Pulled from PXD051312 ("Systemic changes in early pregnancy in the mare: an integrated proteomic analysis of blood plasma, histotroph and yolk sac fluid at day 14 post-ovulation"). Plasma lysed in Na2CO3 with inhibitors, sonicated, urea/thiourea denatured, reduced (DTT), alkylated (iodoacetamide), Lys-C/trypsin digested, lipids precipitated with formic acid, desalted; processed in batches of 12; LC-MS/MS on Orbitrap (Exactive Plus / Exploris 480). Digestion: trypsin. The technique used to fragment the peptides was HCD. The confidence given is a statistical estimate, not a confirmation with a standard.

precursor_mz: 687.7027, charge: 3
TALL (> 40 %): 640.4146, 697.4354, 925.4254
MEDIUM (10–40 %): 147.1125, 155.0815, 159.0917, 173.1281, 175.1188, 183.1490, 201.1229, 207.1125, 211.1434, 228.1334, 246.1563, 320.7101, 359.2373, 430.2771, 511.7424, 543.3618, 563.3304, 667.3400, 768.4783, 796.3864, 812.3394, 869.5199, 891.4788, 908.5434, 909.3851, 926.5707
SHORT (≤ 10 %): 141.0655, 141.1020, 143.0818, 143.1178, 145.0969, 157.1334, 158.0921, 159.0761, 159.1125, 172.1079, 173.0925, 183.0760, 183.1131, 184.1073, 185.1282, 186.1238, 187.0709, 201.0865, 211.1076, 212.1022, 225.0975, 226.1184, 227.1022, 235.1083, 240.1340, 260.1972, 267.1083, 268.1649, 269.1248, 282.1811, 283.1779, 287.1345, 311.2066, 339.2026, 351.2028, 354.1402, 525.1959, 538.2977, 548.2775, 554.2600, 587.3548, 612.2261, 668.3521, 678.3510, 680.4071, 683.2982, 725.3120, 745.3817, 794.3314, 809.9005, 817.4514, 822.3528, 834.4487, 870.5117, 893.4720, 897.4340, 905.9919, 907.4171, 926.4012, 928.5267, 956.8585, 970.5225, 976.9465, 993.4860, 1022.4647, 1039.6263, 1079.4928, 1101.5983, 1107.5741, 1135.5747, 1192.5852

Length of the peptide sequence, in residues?
20 residues.

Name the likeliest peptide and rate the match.
ISLSHEEEPLGTAGPLALAR - secure

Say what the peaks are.
int(GT-H2O) = 141.0655, int(TA-CO) = 145.0969, int(GP) = 155.0815, int(LA-CO) = 157.1334, y1-NH3 = 158.0921, int(GT) = 159.0761, int(TA) = 173.0925, a2 = 173.1281, y1 = 175.1188, b2-H2O = 183.1131, int(PL-CO) = 183.1490, int(LA) = 185.1282, b2 = 201.1229, int(PL) = 211.1434, int(SH) = 225.0975, int(AGP) = 226.1184, int(EP) = 227.1022, y2 = 246.1563, int(HE) = 267.1083, int(PLG) = 268.1649, int(PLA) = 282.1811, int(GTAG) = 287.1345, y6^2 = 320.7101, int(AGPL) = 339.2026, int(SHE) = 354.1402, y3 = 359.2373, y4 = 430.2771, b9^2 = 511.7424, int(HEEE) = 525.1959, b5 = 538.2977, y5 = 543.3618, y6 = 640.4146, b6 = 667.3400, y7-NH3 = 680.4071, y7 = 697.4354, y8 = 768.4783, b7 = 796.3864, y9 = 869.5199, a8 = 897.4340, b8-H2O = 907.4171, b8 = 925.4254, y11 = 1039.6263, b11 = 1192.5852

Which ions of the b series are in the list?
b2, b5, b6, b7, b8, b9 and b11.

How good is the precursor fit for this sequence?
With a calculated m/z of 687.7040, the error comes to -1.9 ppm.

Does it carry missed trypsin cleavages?
Count: 0.

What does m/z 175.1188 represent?
Ion y1 is the peak at m/z 175.1188: the last residue (R), charge 1+.